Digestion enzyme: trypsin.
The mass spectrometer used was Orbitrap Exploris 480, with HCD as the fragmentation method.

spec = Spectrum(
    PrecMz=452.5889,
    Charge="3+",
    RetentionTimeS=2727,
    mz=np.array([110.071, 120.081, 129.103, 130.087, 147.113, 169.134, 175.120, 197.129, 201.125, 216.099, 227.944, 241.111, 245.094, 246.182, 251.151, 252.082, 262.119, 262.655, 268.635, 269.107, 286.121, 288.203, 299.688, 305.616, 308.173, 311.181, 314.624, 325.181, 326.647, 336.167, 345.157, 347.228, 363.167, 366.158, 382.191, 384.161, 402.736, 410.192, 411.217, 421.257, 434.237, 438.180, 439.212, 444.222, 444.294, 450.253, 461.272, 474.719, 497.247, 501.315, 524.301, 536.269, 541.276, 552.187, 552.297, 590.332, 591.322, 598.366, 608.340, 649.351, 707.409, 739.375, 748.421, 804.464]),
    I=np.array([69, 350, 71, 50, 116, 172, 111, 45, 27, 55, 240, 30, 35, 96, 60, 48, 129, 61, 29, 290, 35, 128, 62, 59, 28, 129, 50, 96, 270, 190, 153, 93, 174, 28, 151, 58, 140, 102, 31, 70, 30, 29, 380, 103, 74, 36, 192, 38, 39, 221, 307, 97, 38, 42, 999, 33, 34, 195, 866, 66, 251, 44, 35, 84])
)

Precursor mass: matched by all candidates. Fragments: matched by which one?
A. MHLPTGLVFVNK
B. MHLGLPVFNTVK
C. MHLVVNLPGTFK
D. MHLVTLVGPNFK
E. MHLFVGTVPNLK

Option B.

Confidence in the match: 0.99
Peak labels: 110.071: immonium H; 120.081: immonium F; 129.103: y1-H2O; 130.087: y1-NH3; 147.113: y1; 169.134: int. PV-CO; 197.129: int. PV; 201.125: int. TV; 216.099: int. NT; 241.111: a2; 246.182: y2; 251.151: int. HL; 262.119: int. FN; 269.107: b2; 308.173: int. HLG; 325.181: b6²⁺; 345.157: int. FNT-H2O; 347.228: y3; 363.167: int. FNT; 382.191: b3; 402.736: y7²⁺; 411.217: a4; 421.257: int. HLGL; 439.212: b4; 461.272: y4; 524.301: a5; 552.297: b5; 590.332: y5-H2O; 608.340: y5; 649.351: b6; 707.409: y6; 748.421: b7; 804.464: y7